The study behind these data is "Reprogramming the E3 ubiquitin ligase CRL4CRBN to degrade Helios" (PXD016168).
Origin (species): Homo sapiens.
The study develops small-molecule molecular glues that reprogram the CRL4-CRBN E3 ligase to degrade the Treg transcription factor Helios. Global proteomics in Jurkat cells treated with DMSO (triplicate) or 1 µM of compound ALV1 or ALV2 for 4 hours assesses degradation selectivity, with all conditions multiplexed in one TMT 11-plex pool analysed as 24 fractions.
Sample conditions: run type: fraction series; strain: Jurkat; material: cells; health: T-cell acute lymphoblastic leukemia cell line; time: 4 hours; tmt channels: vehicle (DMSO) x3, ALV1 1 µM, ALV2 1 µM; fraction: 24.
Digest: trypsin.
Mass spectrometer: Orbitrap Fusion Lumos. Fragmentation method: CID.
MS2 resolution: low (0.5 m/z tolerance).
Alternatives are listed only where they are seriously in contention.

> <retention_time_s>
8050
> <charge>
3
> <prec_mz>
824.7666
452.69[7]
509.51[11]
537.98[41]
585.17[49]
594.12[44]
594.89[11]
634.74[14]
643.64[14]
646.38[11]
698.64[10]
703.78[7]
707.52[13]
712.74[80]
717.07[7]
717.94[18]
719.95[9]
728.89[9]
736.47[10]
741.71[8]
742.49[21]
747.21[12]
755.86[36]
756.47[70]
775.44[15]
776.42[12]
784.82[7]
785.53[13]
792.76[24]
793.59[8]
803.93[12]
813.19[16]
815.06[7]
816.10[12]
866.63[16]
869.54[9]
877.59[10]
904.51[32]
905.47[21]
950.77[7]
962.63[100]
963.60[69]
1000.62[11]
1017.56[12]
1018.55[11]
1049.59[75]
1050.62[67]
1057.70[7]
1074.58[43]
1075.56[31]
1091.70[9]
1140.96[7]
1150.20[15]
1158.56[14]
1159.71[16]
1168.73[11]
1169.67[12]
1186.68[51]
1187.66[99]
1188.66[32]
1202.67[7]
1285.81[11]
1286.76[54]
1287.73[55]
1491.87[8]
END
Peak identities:
m/z 962.63: y(8)
m/z 1187.66: b(9)
m/z 712.74: b(11)++
m/z 1049.59: y(9)
m/z 963.60: y(8) 13C
m/z 1287.73: b(10) 13C
m/z 1286.76: b(10)
m/z 1186.68: y(10)
m/z 594.12: y(10)++
m/z 1074.58: b(8)
m/z 537.98: b(8)++
m/z 755.86: b(12)++
m/z 1188.66: b(9) 13C
m/z 904.51: b(6)
m/z 1075.56: b(8) 13C
m/z 905.47: b(6) 13C
m/z 1159.71: a(9)
m/z 775.44: b(5)
m/z 643.64: y(11)++
m/z 1169.67: b(9)-H2O or y(10)-NH3
m/z 1017.56: b(7)
m/z 509.51: b(7)++
m/z 1285.81: y(11)
m/z 646.38: b(4)
m/z 736.47: y(6)
m/z 728.89: y(13)++
m/z 950.77: b(15)++
m/z 452.69: b(6)++
m/z 784.82: y(14)++
m/z 1057.70: y(19)++
Interpretation: [TMT6plex]-EASEEELGLVHSPEYVSLVR - confident
PTMs: a TMT 6/10/11-plex tag on the N-terminus | Explained intensity: 65% | Cleavages seen: 12 of 19 | Protein: Polyamine deacetylase HDAC10 (HDAC10, Q969S8) | Stretches of unproven order: A2-E4, P13-E14, V16-R20